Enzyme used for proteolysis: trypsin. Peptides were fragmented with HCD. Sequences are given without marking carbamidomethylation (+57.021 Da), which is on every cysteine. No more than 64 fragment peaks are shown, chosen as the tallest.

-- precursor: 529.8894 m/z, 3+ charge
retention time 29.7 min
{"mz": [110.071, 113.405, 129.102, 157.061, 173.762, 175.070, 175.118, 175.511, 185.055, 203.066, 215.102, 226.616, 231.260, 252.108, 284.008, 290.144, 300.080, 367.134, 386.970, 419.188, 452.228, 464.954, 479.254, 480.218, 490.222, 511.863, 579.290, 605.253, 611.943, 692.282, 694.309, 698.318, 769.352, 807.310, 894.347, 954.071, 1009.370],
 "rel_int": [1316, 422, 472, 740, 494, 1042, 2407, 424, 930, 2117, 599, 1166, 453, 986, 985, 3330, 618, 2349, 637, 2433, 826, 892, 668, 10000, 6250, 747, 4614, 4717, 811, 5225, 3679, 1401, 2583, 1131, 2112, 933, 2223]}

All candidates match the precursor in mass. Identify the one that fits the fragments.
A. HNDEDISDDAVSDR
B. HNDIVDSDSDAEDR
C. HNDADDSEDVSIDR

B
Matches among the b and y ions: 4 for A, 14 for B and 4 for C.

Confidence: confident, 99%
Marked peaks: 175.118 = y1; 290.144 = y2; 419.188 = y3; 490.222 = y4; 605.253 = y5; 692.282 = y6; 807.310 = y7; 894.347 = y8; 1009.370 = y9; 252.108 = b2; 367.134 = b3; 480.218 = b4; 579.290 = b5; 694.309 = b6; 175.070 = int DS-CO; 185.055 = int DS-H2O; 203.066 = int DS; 215.102 = int VD; 110.071 = imm(H)